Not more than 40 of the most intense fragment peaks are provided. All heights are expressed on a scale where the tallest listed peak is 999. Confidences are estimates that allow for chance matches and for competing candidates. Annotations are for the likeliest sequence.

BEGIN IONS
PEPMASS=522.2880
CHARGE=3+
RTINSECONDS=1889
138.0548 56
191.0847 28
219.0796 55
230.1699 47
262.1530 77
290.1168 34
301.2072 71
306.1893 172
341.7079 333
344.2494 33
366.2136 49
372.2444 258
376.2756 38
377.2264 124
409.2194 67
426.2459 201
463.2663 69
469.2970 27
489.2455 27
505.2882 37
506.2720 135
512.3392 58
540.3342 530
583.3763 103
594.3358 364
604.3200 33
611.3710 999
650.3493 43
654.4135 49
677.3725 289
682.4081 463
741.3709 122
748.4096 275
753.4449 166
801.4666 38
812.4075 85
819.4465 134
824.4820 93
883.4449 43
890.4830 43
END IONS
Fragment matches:
y4: 426.2459
y5^2+: 262.1530
y6: 594.3358
y7: 741.3709
y8: 812.4075
y9: 883.4449
b1: 301.2072
b2: 372.2444
b3: 469.2970
b4: 540.3342
b5: 611.3710
b6: 682.4081
b7: 753.4449
b8: 824.4820
y4-NH3: 409.2194
y5-NH3: 506.2720
y7-CH4SO: 677.3725
y8-CH4SO: 748.4096
y9-CH4SO: 819.4465
y10-CH4SO: 890.4830
a2: 344.2494
a4: 512.3392
a5: 583.3763
a6: 654.4135
internal-AM(ox)-CO: 191.0847
internal-AM(ox): 219.0796
internal-AAM(ox): 290.1168
intact tag: 230.1699
Candidate peptides:
1. (tmt)-AAPAAAAAM(ox)APPGPR (99%)
Modified residues: a TMT 6/10/11-plex tag on the N-terminus and oxidation on M9; Elemental formula: C65[13C]4H114N19[15N]O19S; Mass error: +1.7 ppm; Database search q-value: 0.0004; Protein: Dihydrolipoyllysine-residue acetyltransferase component of pyruvate dehydrogenase complex, mitochondrial (Dlat, Q8BMF4); Protein positions: 392-406; Stretches of unproven order: P12-R15

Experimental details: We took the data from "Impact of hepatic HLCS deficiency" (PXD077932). organism=Mus musculus. Sample conditions: run type: fraction series; material: liver; genotype: Hlcs floxed; time: 24 h fasted; tmt mix: eGFP-injected control and iCre-injected Hlcs liver knockout; fraction: 21. The digesting enzyme was trypsin. Setup: Orbitrap Fusion Lumos, HCD.